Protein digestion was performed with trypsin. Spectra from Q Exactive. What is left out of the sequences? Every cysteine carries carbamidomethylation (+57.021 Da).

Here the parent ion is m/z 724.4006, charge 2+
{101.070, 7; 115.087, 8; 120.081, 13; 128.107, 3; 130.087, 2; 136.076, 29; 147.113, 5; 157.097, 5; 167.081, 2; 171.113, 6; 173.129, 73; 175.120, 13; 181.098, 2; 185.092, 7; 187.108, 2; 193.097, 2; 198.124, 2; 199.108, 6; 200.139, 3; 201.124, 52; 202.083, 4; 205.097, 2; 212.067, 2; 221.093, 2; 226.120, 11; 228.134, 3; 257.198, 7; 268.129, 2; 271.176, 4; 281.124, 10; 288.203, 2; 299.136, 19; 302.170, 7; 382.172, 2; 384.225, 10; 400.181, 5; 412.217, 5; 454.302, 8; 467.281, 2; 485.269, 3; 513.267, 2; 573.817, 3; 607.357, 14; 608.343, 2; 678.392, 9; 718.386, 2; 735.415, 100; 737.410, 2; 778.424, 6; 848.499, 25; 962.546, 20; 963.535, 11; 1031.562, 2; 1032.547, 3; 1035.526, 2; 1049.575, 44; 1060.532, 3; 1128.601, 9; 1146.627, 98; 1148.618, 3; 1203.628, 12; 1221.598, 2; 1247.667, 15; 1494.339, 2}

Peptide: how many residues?
Its length is 14 residues.

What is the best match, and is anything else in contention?
1. TVTPSNIGAGYVLR - very strong, 99%

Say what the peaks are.
y7 735.415
y11 1146.627
a2 173.129
b2 201.124
y10 1049.575
immonium Y 136.076
y8 848.499
y9 962.546
int PSN 299.136
y12 1247.667
y5 607.357
y1 175.120
int PSN-H2O 281.124
y6 678.392
int PS 185.092
b3 302.170
int IG 171.113
int TP 199.108
int PSNI 412.217
int PS-CO 157.097
int TPSN 400.181
int SN 202.083
y2-NH3 271.176
int NI 228.134
int NI-CO 200.139
y10-NH3 1032.547
y11(2+) 573.817
y7-NH3 718.386
y2 288.203
int TP-H2O 181.098
int PS-H2O 167.081
y10-H2O 1031.562
int GY 221.093
int GY-CO 193.097

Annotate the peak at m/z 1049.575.
Ion: y10. m/z: 1049.575. Corresponds to the last 10 residues (SNIGAGYVLR), charge 1+.

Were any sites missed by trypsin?
Zero missed sites.

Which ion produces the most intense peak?
The identity of the m/z 735.415 peak is y7: the last 7 residues (GAGYVLR), charge 1+.

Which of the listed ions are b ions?
b2 and b3.